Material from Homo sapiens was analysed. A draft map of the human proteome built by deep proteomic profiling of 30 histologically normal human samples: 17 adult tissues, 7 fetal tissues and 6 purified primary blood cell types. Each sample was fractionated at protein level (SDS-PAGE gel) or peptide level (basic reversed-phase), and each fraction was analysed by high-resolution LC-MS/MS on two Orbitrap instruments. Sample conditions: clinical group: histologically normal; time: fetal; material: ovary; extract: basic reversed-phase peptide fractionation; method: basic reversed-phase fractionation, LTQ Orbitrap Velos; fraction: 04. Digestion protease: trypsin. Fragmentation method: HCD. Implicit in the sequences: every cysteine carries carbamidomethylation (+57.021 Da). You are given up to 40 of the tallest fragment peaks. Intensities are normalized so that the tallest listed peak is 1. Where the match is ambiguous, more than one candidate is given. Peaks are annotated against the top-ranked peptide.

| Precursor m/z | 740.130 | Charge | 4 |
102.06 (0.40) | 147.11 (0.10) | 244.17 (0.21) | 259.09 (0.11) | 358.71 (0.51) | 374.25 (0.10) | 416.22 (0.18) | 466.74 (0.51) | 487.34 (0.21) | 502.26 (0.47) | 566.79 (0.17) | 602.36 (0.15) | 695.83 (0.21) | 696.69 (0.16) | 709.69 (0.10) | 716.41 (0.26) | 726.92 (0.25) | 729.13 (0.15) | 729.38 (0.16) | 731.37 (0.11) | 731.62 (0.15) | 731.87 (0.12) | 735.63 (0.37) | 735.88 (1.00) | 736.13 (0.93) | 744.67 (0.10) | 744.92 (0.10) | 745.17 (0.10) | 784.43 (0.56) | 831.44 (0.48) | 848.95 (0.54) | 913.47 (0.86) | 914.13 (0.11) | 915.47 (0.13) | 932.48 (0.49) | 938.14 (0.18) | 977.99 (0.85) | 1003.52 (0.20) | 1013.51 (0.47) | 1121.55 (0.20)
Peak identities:
y1: 147.11
y3: 374.25
y4: 487.34
y4 2+: 244.17
y5: 602.36
y6: 716.41
y6 2+: 358.71
y7: 831.44
y7 2+: 416.22
y8: 932.48
y8 2+: 466.74
y9: 1003.52
y9 2+: 502.26
y10 2+: 566.79
y12 2+: 695.83
y18 3+: 696.69
b12 2+: 726.92
b13 2+: 784.43
b14 2+: 848.95
b15 2+: 913.47
b16 2+: 977.99
b17 2+: 1013.51
b18 3+: 709.69
b19 2+: 1121.55
b23 3+: 914.13
y8-NH3: 915.47
parent-H2O 4+: 735.63
parent-NH3 4+: 735.88
internal EE: 259.09
immonium E: 102.06
parent-NH3 4+ 13C: 736.13
Leading candidate: NREILDESLRLLDEEEATDNDLRAK (confidence 0.99)
Modifications: none
Chemical formula: C122H205N37O48
Intensity explained: 91%
Source protein: Programmed cell death 6-interacting protein (PDCD6IP, Q8WUM4)
Residues: 447-471
Precursor neutral mass: 2956.491 Da